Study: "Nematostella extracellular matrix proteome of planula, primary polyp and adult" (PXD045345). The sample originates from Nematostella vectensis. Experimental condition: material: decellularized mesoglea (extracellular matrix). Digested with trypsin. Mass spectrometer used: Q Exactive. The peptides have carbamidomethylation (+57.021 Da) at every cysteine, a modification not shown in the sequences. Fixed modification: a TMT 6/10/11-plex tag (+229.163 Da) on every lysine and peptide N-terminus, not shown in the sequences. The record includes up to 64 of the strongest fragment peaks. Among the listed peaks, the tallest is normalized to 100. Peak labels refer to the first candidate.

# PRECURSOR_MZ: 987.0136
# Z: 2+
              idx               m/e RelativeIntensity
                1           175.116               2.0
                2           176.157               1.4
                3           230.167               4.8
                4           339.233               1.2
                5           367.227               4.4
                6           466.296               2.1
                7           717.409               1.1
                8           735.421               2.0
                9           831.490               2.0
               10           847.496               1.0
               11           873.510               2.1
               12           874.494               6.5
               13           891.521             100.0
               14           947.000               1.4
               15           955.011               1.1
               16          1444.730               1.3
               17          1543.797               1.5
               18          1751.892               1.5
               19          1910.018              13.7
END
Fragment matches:
175.12  y1
339.23  a1
367.23  b1
466.30  b2
955.01  prec-64^2+
Possible identities:
1. HVQNSPFSVM(+15.99)VQAQR (0.60)